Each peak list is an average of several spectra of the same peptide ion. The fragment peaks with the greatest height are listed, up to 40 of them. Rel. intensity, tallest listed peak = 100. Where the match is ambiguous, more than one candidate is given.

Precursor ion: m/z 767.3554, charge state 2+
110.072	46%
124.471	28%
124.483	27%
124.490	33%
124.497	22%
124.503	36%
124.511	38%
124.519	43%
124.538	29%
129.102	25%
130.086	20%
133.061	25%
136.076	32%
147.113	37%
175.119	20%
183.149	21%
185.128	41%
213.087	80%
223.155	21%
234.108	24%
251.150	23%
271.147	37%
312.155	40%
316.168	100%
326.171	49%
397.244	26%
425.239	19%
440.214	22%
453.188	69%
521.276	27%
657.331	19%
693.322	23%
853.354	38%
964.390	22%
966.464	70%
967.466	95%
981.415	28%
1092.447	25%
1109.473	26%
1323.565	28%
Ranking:
1) LPDVQQC(cam)GDC(cam)TLK (almost certain, 99%)
Modified residues: carbamidomethylation on C7 and carbamidomethylation on C10 | Chemical formula: C62H104N18O23S2 | Intensity explained: 33% | Backbone bonds with an ion: 8 of 12 | Stretches of unproven order: L1-P2, G8-D9, C10-L12
Fragment assignments: y1-H2O 129.102; y1-NH3 130.086; y1 147.113; a2 183.149; internal PDV 312.155; b3 326.171; a4 397.244; b4 425.239; internal PDVQ 440.214; y4 521.276; y6 693.322; y7 853.354; y8-NH3 964.390; y8 981.415; y9-NH3 1092.447; y9 1109.473; y11 1323.565

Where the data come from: The sample was taken from Escherichia coli. The experiment used HCD for fragmentation.